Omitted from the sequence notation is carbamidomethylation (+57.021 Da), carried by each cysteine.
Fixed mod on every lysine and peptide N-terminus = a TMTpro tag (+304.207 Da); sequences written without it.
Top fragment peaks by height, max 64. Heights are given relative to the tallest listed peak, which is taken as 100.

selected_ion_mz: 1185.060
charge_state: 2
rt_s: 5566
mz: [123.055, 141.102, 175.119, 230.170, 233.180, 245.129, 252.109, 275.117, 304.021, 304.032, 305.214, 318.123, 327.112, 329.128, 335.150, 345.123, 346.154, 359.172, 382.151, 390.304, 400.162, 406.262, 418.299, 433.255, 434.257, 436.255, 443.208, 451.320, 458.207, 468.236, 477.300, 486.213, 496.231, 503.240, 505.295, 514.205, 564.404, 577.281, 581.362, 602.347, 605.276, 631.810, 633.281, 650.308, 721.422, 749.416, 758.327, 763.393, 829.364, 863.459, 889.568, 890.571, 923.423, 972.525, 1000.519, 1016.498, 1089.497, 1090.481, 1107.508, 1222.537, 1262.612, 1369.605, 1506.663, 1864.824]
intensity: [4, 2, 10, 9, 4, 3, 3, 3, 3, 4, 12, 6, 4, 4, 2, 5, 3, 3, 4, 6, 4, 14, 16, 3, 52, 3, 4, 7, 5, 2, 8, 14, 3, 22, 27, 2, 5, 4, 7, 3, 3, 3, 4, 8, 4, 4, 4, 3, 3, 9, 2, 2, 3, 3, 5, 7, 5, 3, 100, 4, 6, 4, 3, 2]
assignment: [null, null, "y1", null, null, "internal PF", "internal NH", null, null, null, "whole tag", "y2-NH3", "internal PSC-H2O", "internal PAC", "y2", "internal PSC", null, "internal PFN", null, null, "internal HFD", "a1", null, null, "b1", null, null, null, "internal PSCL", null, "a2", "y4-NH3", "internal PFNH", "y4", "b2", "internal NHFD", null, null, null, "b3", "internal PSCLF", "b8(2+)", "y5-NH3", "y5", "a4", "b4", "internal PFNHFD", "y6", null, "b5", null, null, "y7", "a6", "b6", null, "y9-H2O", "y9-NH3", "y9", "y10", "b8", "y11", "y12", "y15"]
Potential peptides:
  EAPFNHFDPSCLFPACR - 99%
Modifications: only the fixed ones
Monoisotopic mass: 2368.1053 Da
Explained intensity: 78%
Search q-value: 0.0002
From protein: Carbonic anhydrase 3 (Ca3, P14141)
Residues: 172-188
Species: Rattus norvegicus
Precursor neutral mass: 2368.105 Da
Stretches of unproven order: P9-S10, P14-A15

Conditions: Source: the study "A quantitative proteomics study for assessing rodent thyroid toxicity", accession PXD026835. Taxonomy: Rattus norvegicus. Recorded for this sample: strain: Wistar (RjHan:WI), male; material: liver; fraction: 1. Proteins were subjected to digestion with trypsin. Which instrument and fragmentation? Q Exactive HF and HCD.